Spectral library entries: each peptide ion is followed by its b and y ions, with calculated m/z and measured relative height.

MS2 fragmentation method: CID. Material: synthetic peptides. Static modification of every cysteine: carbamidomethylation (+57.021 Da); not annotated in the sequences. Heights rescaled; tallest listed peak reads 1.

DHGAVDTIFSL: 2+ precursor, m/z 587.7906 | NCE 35
1043.479/0.099 [b(10)+], 956.447/0.575 [b(9)+]
922.488/0.001 [y(9)+], 809.379/0.536 [b(8)+]
696.295/0.053 [b(7)+], 695.361/0.042 [y(6)+]
595.247/0.022 [b(6)+], 580.334/0.049 [y(5)+]
522.243/1.000 [b(10)++], 480.220/0.076 [b(5)+]
478.727/0.250 [b(9)++], 405.193/0.022 [b(8)++]
381.152/0.016 [b(4)+], 366.202/0.271 [y(3)+]
310.115/0.010 [b(3)+], 298.127/0.003 [b(6)++]
253.093/0.003 [b(2)+], 219.134/0.317 [y(2)+]

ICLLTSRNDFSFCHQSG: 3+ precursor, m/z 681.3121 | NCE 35
1614.740/0.001 [b(13)+], 1307.641/0.002 [b(11)+]
1220.609/0.005 [b(10)+], 1198.458/0.010 [y(10)+]
1084.415/0.010 [y(9)+], 1073.541/0.007 [b(9)+]
969.388/0.037 [y(8)+], 964.923/0.154 [y(16)++]
958.514/0.006 [b(8)+], 940.433/0.030 [b(15)++]
884.907/1.000 [y(15)++], 876.403/0.137 [b(14)++]
844.471/0.025 [b(7)+], 828.365/0.365 [y(14)++]
822.320/0.079 [y(7)+], 771.823/0.273 [y(13)++]
735.288/0.042 [y(6)+], 727.858/0.006 [b(12)++]
721.299/0.071 [y(12)++], 688.370/0.005 [b(6)+]
654.324/0.105 [b(11)++], 610.808/0.052 [b(10)++]
601.338/0.019 [b(5)+], 599.733/0.017 [y(10)++]
588.219/0.063 [y(5)+], 537.274/0.060 [b(9)++]
500.290/0.034 [b(4)+], 485.198/0.017 [y(8)++]
479.761/0.012 [b(8)++], 428.189/0.016 [y(4)+]
422.739/0.011 [b(7)++], 411.664/0.006 [y(7)++]
387.206/0.071 [b(3)+], 368.148/0.008 [y(6)++]
291.130/0.004 [y(3)+], 274.122/0.110 [b(2)+]

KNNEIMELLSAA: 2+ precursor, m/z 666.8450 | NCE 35
1243.635/0.002 [b(11)+], 1204.588/0.007 [y(11)+]
1172.598/0.209 [b(10)+], 1090.545/0.026 [y(10)+]
1085.566/0.798 [b(9)+], 976.502/0.008 [y(9)+]
972.482/0.392 [b(8)+], 859.398/0.278 [b(7)+]
847.459/0.080 [y(8)+], 734.375/0.266 [y(7)+]
730.355/0.205 [b(6)+], 622.321/1.000 [b(11)++]
603.335/0.177 [y(6)+], 599.315/0.551 [b(5)+]
586.803/0.582 [b(10)++], 543.287/0.331 [b(9)++]
486.745/0.163 [b(8)++], 486.231/0.163 [b(4)+]
474.292/0.148 [y(5)+], 430.203/0.006 [b(7)++]
361.208/0.137 [y(4)+], 357.188/0.019 [b(3)+]
248.124/0.135 [y(3)+], 243.145/0.022 [b(2)+]

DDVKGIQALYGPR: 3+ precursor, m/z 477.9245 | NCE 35
974.542/0.003 [y(9)+], 940.510/0.107 [b(9)+]
917.520/0.003 [y(8)+], 827.426/0.335 [b(8)+]
804.436/0.005 [y(7)+], 756.389/0.058 [b(7)+]
676.378/0.133 [y(6)+], 629.327/0.024 [b(12)++]
628.330/0.057 [b(6)+], 605.341/0.094 [y(5)+]
601.356/0.106 [y(11)++], 580.801/0.076 [b(11)++]
552.290/0.706 [b(10)++], 551.822/0.035 [y(10)++]
515.246/0.026 [b(5)+], 492.257/1.000 [y(4)+]
470.759/0.349 [b(9)++], 414.217/0.377 [b(8)++]
378.698/0.151 [b(7)++], 338.692/0.047 [y(6)++]
330.130/0.124 [b(3)+], 329.193/0.593 [y(3)+]
303.174/0.072 [y(5)++], 272.172/0.058 [y(2)+]
258.127/0.010 [b(5)++], 246.632/0.072 [y(4)++]
231.061/0.043 [b(2)+], 175.119/0.029 [y(1)+]
165.100/0.001 [y(3)++]

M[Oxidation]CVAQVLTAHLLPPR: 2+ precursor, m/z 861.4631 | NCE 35
1574.884/0.064 [y(14)+], 1547.807/0.017 [b(14)+]
1450.755/0.014 [b(13)+], 1414.853/0.042 [y(13)+]
1353.702/1.000 [b(12)+], 1315.784/0.135 [y(12)+]
1244.747/0.141 [y(11)+], 1240.618/0.161 [b(11)+]
1127.534/0.100 [b(10)+], 1116.689/0.156 [y(10)+]
1017.620/0.329 [y(9)+], 990.475/0.058 [b(9)+]
919.438/0.036 [b(8)+], 904.536/0.222 [y(8)+]
818.390/0.105 [b(7)+], 803.489/0.162 [y(7)+]
787.945/0.053 [y(14)++], 774.407/0.026 [b(14)++]
732.452/0.257 [y(6)+], 725.881/0.066 [b(13)++]
707.930/0.058 [y(13)++], 705.306/0.126 [b(6)+]
677.354/0.022 [b(12)++], 658.396/0.054 [y(12)++]
622.877/0.015 [y(11)++], 620.812/0.015 [b(11)++]
606.237/0.029 [b(5)+], 595.393/0.093 [y(5)+]
564.270/0.010 [b(10)++], 509.314/0.005 [y(9)++]
482.309/0.128 [y(4)+], 478.179/0.051 [b(4)+]
407.142/0.083 [b(3)+], 402.248/0.006 [y(7)++]
369.224/0.633 [y(3)+], 308.073/0.042 [b(2)+]
272.172/0.016 [y(2)+]

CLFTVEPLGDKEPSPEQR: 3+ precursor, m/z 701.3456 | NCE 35
1389.672/0.005 [b(12)+], 1352.680/0.001 [y(12)+]
1260.629/0.001 [b(11)+], 1255.628/0.008 [y(11)+]
1142.544/0.009 [y(10)+], 1132.534/0.003 [b(10)+]
1085.522/0.002 [y(9)+], 1017.507/0.004 [b(9)+]
971.499/0.026 [y(17)++], 970.495/0.017 [y(8)+]
964.459/0.012 [b(17)++], 960.486/0.023 [b(8)+]
914.957/1.000 [y(16)++], 900.430/0.031 [b(16)++]
847.402/0.012 [b(7)+], 842.400/0.101 [y(7)+]
841.423/0.371 [y(15)++], 790.899/0.157 [y(14)++]
787.382/0.012 [b(14)++], 750.349/0.019 [b(6)+]
743.866/0.012 [b(13)++], 741.365/0.163 [y(13)++]
713.358/0.084 [y(6)+], 695.340/0.009 [b(12)++]
676.844/0.086 [y(12)++], 630.818/0.024 [b(11)++]
628.318/0.021 [y(11)++], 621.307/0.031 [b(5)+]
616.305/0.032 [y(5)+], 571.775/0.034 [y(10)++]
543.265/0.010 [y(9)++], 529.273/0.025 [y(4)+]
522.238/0.022 [b(4)+], 432.220/0.007 [y(3)+]
421.190/0.071 [b(3)+], 357.182/0.027 [y(6)++]
308.656/0.002 [y(5)++], 303.178/0.017 [y(2)+]
274.122/0.057 [b(2)+], 265.140/0.003 [y(4)++]

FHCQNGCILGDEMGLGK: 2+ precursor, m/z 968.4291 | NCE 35
1789.745/0.003 [b(16)+], 1732.724/0.069 [b(15)+]
1651.724/0.238 [y(15)+], 1619.640/0.027 [b(14)+]
1562.619/0.093 [b(13)+], 1491.693/0.079 [y(14)+]
1431.578/0.109 [b(12)+], 1363.634/0.167 [y(13)+]
1302.535/0.333 [b(11)+], 1249.592/0.274 [y(12)+]
1192.570/0.079 [y(11)+], 1187.508/0.089 [b(10)+]
1130.487/0.495 [b(9)+], 1032.539/0.203 [y(10)+]
1017.403/0.295 [b(8)+], 919.455/0.592 [y(9)+]
904.319/0.177 [b(7)+], 895.376/0.772 [b(16)++]
866.866/0.005 [b(15)++], 806.371/1.000 [y(8)+]
781.813/0.018 [b(13)++], 749.350/0.151 [y(7)+]
746.350/0.044 [y(14)++], 744.288/0.105 [b(6)+]
716.293/0.043 [b(12)++], 687.267/0.165 [b(5)+]
682.321/0.005 [y(13)++], 634.323/0.480 [y(6)+]
625.299/0.031 [y(12)++], 596.789/0.002 [y(11)++]
573.224/0.102 [b(4)+], 509.205/0.003 [b(8)++]
505.280/0.231 [y(5)+], 460.231/0.015 [y(9)++]
445.165/0.194 [b(3)+], 374.240/0.189 [y(4)+]
317.218/0.040 [y(3)+], 285.135/0.211 [b(2)+]

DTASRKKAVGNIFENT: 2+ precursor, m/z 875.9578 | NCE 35
1534.834/0.003 [y(14)+], 1517.807/0.015 [b(14)+]
1463.797/0.010 [y(13)+], 1388.765/0.046 [b(13)+]
1376.765/0.007 [y(12)+], 1241.696/0.193 [b(12)+]
1220.663/0.058 [y(11)+], 1128.612/0.089 [b(11)+]
1092.568/0.119 [y(10)+], 1014.569/0.066 [b(10)+]
964.473/0.119 [y(9)+], 957.548/0.542 [b(9)+]
893.436/0.050 [y(8)+], 858.479/0.616 [b(8)+]
818.444/0.793 [y(15)++], 816.429/1.000 [b(15)++]
794.368/0.068 [y(7)+], 787.442/0.457 [b(7)+]
767.920/0.135 [y(14)++], 759.407/0.618 [b(14)++]
737.346/0.038 [y(6)+], 732.402/0.063 [y(13)++]
694.886/0.289 [b(13)++], 688.886/0.021 [y(12)++]
659.347/0.158 [b(6)+], 623.304/0.037 [y(5)+]
621.352/0.175 [b(12)++], 564.810/0.027 [b(11)++]
546.788/0.011 [y(10)++], 531.252/0.085 [b(5)+]
510.219/0.066 [y(4)+], 507.788/0.014 [b(10)++]
479.277/0.006 [b(9)++], 375.151/0.014 [b(4)+]
363.151/0.012 [y(3)+], 288.119/0.001 [b(3)+]

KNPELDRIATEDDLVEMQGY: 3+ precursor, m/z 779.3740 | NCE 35
1483.662/0.003 [y(13)+], 1382.691/0.003 [b(12)+]
1370.578/0.003 [y(12)+], 1299.541/0.007 [y(11)+]
1267.664/0.004 [b(11)+], 1198.493/0.011 [y(10)+]
1138.621/0.009 [b(10)+], 1104.510/0.043 [y(19)++]
1078.020/0.397 [b(19)++], 1069.451/0.077 [y(9)+]
1049.510/0.961 [b(18)++], 1047.488/0.067 [y(18)++]
985.480/0.694 [b(17)++], 966.537/0.007 [b(8)+]
954.424/0.009 [y(8)+], 934.441/0.010 [y(16)++]
919.960/0.894 [b(16)++], 855.439/1.000 [b(15)++]
853.453/0.004 [b(7)+], 839.397/0.019 [y(7)+]
820.385/0.004 [y(14)++], 805.905/0.214 [b(14)++]
749.363/0.036 [b(13)++], 726.313/0.064 [y(6)+]
697.352/0.051 [b(6)+], 691.849/0.041 [b(12)++]
634.336/0.056 [b(11)++], 627.244/0.157 [y(5)+]
582.325/0.024 [b(5)+], 519.291/0.052 [b(9)++]
498.202/0.119 [y(4)+], 469.241/0.016 [b(4)+]
427.230/0.016 [b(7)++], 367.161/0.079 [y(3)+]
349.179/0.039 [b(6)++], 340.198/0.007 [b(3)+]
291.666/0.002 [b(5)++], 243.145/0.017 [b(2)+]
239.103/0.047 [y(2)+], 235.124/0.003 [b(4)++]

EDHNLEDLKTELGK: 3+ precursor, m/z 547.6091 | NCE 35
1195.559/0.001 [b(10)+], 1145.641/0.001 [y(10)+]
1094.511/0.001 [b(9)+], 1032.557/0.003 [y(9)+]
966.416/0.023 [b(8)+], 903.515/0.011 [y(8)+]
853.332/0.136 [b(7)+], 788.488/0.008 [y(7)+]
756.389/0.013 [y(13)++], 747.857/0.057 [b(13)++]
738.305/0.033 [b(6)+], 719.346/0.011 [b(12)++]
698.875/0.060 [y(12)++], 675.404/0.057 [y(6)+]
662.804/0.025 [b(11)++], 630.346/0.087 [y(11)++]
609.263/0.034 [b(5)+], 598.283/0.003 [b(10)++]
573.324/0.035 [y(10)++], 547.309/0.070 [y(5)+]
516.782/0.044 [y(9)++], 496.179/0.005 [b(4)+]
483.712/0.001 [b(8)++], 452.261/0.108 [y(8)++]
446.261/0.018 [y(4)+], 427.170/0.002 [b(7)++]
394.747/1.000 [y(7)++], 382.136/0.007 [b(3)+]
338.205/0.053 [y(6)++], 317.218/0.132 [y(3)+]
305.135/0.001 [b(5)++], 274.158/0.005 [y(5)++]
248.593/0.001 [b(4)++], 245.077/0.005 [b(2)+]
223.634/0.001 [y(4)++], 204.134/0.026 [y(2)+]
191.572/0.001 [b(3)++]

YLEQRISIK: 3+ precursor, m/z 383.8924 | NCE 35
890.473/0.002 [b(7)+], 873.515/0.001 [y(7)+]
803.441/0.001 [b(6)+], 744.473/0.001 [y(6)+]
690.357/0.001 [b(5)+], 616.414/0.001 [y(5)+]
534.256/0.001 [b(4)+], 502.282/0.004 [b(8)++]
493.803/0.256 [y(8)++], 460.313/0.006 [y(4)+]
445.740/0.007 [b(7)++], 437.261/1.000 [y(7)++]
406.197/0.010 [b(3)+], 402.224/0.002 [b(6)++]
372.740/0.141 [y(6)++], 347.229/0.009 [y(3)+]
345.682/0.008 [b(5)++], 308.711/0.012 [y(5)++]
277.155/0.106 [b(2)+], 260.197/0.008 [y(2)+]
147.113/0.016 [y(1)+]

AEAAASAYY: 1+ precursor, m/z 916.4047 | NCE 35
845.368/0.002 [y(8)+], 735.331/1.000 [b(8)+]
716.325/0.077 [y(7)+], 645.288/0.065 [y(6)+]
574.251/0.057 [y(5)+], 572.267/0.549 [b(7)+]
503.214/0.036 [y(4)+], 501.230/0.120 [b(6)+]
416.182/0.004 [y(3)+], 414.198/0.078 [b(5)+]
345.145/0.027 [y(2)+], 343.161/0.033 [b(4)+]
272.124/0.024 [b(3)+]

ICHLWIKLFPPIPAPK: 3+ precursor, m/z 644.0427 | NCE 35
1656.999/0.001 [y(14)+], 1518.865/0.002 [b(12)+]
1406.856/0.008 [y(12)+], 1405.781/0.001 [b(11)+]
1308.729/0.001 [b(10)+], 1220.776/0.002 [y(11)+]
1211.676/0.112 [b(9)+], 1107.693/0.008 [y(10)+]
1064.607/0.032 [b(8)+], 979.598/0.061 [y(9)+]
951.523/0.042 [b(7)+], 909.018/0.074 [y(15)++]
892.508/0.024 [b(15)++], 866.513/0.125 [y(8)+]
843.981/0.211 [b(14)++], 829.003/0.446 [y(14)++]
823.428/0.227 [b(6)+], 808.463/0.015 [b(13)++]
760.474/0.144 [y(13)++], 759.936/0.081 [b(12)++]
719.445/0.895 [y(7)+], 710.344/0.109 [b(5)+]
703.932/0.101 [y(12)++], 703.394/0.016 [b(11)++]
654.868/0.061 [b(10)++], 622.392/0.343 [y(6)+]
610.892/0.074 [y(11)++], 606.342/1.000 [b(9)++]
554.350/0.100 [y(10)++], 532.807/0.192 [b(8)++]
525.340/0.085 [y(5)+], 524.265/0.125 [b(4)+]
490.302/0.016 [y(9)++], 476.265/0.073 [b(7)++]
433.760/0.036 [y(8)++], 412.255/0.086 [y(4)+]
412.218/0.086 [b(6)++], 411.181/0.046 [b(3)+]
360.226/0.326 [y(7)++], 315.203/0.007 [y(3)+]
311.700/0.024 [y(6)++], 274.122/0.055 [b(2)+]
263.173/0.012 [y(5)++], 262.636/0.008 [b(4)++]
244.166/0.064 [y(2)+], 206.631/0.009 [y(4)++]